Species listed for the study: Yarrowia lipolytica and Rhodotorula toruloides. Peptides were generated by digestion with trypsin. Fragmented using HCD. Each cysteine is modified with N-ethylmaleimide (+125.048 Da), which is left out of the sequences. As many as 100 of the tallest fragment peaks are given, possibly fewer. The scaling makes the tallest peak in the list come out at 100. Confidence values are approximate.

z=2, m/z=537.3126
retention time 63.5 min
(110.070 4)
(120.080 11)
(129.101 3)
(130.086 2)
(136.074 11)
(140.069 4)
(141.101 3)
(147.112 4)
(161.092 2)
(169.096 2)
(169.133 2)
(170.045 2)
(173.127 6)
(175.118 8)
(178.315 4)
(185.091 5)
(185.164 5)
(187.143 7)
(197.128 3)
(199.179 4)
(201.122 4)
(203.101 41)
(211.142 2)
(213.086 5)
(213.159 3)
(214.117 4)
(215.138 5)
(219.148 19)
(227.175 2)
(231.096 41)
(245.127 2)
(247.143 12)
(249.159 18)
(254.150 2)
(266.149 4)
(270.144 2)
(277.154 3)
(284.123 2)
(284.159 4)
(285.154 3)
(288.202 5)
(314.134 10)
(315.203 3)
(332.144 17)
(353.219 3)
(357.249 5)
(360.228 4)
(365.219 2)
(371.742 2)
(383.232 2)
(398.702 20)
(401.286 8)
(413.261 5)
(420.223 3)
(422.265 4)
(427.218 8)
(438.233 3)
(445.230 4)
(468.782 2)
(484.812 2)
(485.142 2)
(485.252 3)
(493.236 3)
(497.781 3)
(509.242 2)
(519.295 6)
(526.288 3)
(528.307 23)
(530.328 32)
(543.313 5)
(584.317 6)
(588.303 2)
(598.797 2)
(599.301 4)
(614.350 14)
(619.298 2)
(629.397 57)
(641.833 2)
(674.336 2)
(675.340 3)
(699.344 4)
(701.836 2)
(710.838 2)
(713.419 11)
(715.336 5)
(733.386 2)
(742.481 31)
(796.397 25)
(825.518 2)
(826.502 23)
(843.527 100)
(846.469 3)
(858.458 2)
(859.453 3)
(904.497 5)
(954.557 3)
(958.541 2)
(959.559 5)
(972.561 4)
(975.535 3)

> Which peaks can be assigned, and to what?
mz,ion
175.118,y1
288.202,y2
401.286,y3
530.328,y4
629.397,y5
315.203,y5++
742.481,y6
371.742,y6++
843.527,y7
422.265,y7++
972.561,y8
231.096,b2
332.144,b3
445.230,b4
825.518,y7-H2O
826.502,y7-NH3
413.261,y7-H2O++
954.557,y8-H2O
213.086,b2-H2O
314.134,b3-H2O
427.218,b4-H2O
526.288,b5-H2O
203.101,a2
528.307,precursor-H2O++
185.164,int(LV-CO)
187.143,int(TL-CO)
197.128,int(TL-H2O)
199.179,int(II-CO)
213.159,int(LV)
215.138,int(TL)
227.175,int(II)

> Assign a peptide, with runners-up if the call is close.
TETLVEIIR
Confidence: 0.99
Lower-ranked matches: none close
Probably co-isolated: FVLVAGEPLK, charge 2, m/z 536.82; its peaks: y1 147.112, b2 247.143, y3 357.249, b3 360.228, y5 543.313, y6 614.350, y7 713.419